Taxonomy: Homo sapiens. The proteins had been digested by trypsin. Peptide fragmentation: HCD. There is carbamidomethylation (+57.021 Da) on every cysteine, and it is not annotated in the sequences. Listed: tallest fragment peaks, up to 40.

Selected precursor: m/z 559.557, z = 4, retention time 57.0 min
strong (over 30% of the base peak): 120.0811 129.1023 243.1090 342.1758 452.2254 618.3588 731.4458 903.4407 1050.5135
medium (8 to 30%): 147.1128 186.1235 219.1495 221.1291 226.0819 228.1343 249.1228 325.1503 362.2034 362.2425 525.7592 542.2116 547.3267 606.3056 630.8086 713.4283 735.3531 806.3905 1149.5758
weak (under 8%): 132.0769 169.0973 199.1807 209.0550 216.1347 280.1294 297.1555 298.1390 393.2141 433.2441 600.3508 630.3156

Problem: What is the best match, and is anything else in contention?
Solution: GKTFLALINQVFPAEEDSKK, probability 99%

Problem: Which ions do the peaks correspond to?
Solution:
y1: 147.11
y3: 362.24
y5: 606.31
y6: 735.35
y7: 806.39
y8: 903.44
y8++: 452.23
y9: 1050.51
y9++: 525.76
y10: 1149.58
b2: 186.12
b5: 547.33
b6: 618.36
b7: 731.45
y1-H2O: 129.10
y11-H2O++: 630.32
y11-NH3++: 630.81
b2-NH3: 169.10
b6-H2O: 600.35
b7-H2O: 713.43
int(SK): 216.13
int(TF-CO): 221.13
int(IN): 228.13
int(NQ): 243.11
int(TF): 249.12
int(PAE-H2O): 280.13
int(PAE): 298.14
int(NQV): 342.18
int(TFLA): 433.24
int(PAEED): 542.21
Imm-F: 120.08

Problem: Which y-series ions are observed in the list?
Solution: y1, y3, y5, y6, y7, y8, y9 and y10.